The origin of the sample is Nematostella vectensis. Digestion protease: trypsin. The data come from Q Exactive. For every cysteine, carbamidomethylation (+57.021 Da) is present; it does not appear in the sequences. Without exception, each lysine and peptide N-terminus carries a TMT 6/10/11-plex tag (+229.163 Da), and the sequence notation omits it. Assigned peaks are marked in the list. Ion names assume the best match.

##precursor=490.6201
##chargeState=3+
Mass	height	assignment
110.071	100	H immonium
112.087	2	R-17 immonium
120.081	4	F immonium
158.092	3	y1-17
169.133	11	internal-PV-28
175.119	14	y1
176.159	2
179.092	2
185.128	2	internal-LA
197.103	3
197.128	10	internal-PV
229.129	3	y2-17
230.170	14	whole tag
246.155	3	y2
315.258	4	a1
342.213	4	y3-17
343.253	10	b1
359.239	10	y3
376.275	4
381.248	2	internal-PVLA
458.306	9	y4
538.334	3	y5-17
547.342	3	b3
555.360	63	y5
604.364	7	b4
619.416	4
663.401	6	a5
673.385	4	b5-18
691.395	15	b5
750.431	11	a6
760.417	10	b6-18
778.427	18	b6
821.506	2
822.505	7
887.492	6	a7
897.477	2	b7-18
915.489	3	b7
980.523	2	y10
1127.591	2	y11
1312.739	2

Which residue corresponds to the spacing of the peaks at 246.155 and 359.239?
The distance between the peaks is 113.084, which fits the residue mass of leucine or isoleucine (L/I), 113.084.

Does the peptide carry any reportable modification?
No, nothing to report.

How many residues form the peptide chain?
The peptide is 12 residues long.

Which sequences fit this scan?
IFGGSSHPVLAR 99%